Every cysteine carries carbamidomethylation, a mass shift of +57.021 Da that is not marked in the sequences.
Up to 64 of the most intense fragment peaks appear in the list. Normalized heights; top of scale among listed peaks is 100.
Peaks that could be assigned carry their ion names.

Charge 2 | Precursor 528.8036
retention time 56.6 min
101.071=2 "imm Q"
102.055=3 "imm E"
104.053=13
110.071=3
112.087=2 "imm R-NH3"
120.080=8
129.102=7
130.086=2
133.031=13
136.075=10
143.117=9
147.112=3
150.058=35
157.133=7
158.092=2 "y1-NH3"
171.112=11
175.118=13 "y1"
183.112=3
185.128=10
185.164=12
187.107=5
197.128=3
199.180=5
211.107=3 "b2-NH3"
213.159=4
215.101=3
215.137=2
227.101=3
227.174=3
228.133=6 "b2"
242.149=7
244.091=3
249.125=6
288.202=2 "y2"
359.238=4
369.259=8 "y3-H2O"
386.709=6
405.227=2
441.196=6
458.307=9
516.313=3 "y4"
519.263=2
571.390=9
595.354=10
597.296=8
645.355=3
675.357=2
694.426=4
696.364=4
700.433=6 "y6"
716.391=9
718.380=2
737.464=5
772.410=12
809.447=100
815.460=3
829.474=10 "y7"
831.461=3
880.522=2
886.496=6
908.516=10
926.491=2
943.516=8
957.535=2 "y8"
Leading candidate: VQELAEVLR
Confidence in the match: fairly high, 85%
Alternative assignments: anything else, very low, 15%
PTMs: none
Monoisotopic mass: 1055.5975 Da
Share of listed intensity explained: 13%
Cleavages seen: 6 of 8
Measured neutral mass: 1055.593 Da

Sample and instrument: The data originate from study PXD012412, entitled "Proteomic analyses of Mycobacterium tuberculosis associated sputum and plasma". Species listed for the study: Mycobacterium tuberculosis and Homo sapiens. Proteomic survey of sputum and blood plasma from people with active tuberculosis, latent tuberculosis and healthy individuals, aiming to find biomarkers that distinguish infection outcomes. Recorded for this sample: extract: FASP tryptic digest. The proteins underwent trypsin digestion. Acquisition details: instrument Q Exactive, fragmentation HCD.